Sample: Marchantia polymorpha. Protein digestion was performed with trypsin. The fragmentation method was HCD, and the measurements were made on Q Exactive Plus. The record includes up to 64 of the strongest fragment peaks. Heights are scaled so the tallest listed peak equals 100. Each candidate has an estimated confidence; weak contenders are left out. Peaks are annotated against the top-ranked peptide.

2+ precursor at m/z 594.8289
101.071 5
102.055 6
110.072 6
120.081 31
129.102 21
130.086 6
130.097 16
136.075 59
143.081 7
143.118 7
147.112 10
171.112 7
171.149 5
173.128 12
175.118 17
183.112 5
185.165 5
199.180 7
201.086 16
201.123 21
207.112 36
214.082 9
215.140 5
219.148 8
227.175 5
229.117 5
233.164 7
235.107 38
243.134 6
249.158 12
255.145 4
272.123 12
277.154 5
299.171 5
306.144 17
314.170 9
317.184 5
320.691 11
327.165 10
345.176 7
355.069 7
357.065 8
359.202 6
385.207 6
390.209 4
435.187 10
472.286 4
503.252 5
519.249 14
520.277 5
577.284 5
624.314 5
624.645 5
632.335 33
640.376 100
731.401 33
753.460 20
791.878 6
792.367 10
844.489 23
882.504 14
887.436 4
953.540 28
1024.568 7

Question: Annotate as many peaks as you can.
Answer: y1 = 175.118 | y3 = 390.209 | y4 = 519.249 | y5 = 632.335 | y6 = 731.401 | y7 = 844.489 | b4 = 345.176 | b3-18 = 214.082 | b4-18 = 327.165 | a4 = 317.184 | imm E = 102.055

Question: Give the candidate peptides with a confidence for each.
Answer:
- GSSLLVLETNR [strong, 90%]
Another precursor seems to contribute: YAAELPAISPR (2+), giving b2 = 235.107 | b3 = 306.144 | y3 = 359.202 | b4 = 435.187 | y4 = 472.286 | y6 = 640.376 | y7 = 753.460 | y8 = 882.504 | y9 = 953.540